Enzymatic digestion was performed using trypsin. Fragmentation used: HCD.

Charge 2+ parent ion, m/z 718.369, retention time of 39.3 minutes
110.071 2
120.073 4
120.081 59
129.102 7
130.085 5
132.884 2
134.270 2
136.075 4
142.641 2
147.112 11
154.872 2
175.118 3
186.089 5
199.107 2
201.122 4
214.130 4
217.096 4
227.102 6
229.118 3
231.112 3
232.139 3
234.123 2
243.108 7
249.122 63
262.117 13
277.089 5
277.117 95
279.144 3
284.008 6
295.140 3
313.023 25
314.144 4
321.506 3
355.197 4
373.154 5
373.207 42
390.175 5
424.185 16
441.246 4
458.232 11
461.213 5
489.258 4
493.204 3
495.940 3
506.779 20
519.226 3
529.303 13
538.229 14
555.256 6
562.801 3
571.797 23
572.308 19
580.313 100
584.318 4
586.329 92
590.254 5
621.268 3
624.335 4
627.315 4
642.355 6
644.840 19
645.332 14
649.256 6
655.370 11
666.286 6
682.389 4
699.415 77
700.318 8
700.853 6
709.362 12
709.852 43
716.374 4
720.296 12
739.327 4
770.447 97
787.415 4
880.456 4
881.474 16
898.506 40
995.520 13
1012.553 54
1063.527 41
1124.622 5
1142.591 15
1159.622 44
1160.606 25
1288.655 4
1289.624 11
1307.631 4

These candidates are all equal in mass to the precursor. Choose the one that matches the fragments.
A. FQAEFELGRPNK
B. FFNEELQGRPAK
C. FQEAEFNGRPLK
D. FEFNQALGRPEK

Answer: D
Matches (b and y ions) = 5 for A, 7 for B, 5 for C and 19 for D.

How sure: 0.99
What each peak is: [(120.081, "imm. F"), (129.102, "y1-H2O"), (130.085, "y1-NH3"), (147.112, "y1"), (199.107, "int PE-CO"), (214.130, "int GR"), (227.102, "int PE"), (234.123, "int FN-CO"), (243.108, "int NQ"), (249.122, "a2"), (262.117, "int FN"), (277.117, "b2"), (314.144, "int NQA"), (355.197, "y3-H2O"), (373.207, "y3"), (390.175, "int FNQ"), (424.185, "b3"), (441.246, "y8-NH3 2+"), (461.213, "int FNQA"), (506.779, "y9 2+"), (529.303, "y4"), (538.229, "b4"), (571.797, "b10-H2O 2+"), (580.313, "y10 2+"), (586.329, "y5"), (644.840, "y11 2+"), (649.256, "b5-NH3"), (666.286, "b5"), (682.389, "y6-NH3"), (699.415, "y6"), (709.362, "prec-H2O 2+"), (709.852, "prec-NH3 2+"), (720.296, "b6-NH3"), (770.447, "y7"), (881.474, "y8-NH3"), (898.506, "y8"), (995.520, "y9-NH3"), (1012.553, "y9"), (1063.527, "b9"), (1159.622, "y10"), (1288.655, "y11"), (1289.624, "b11")]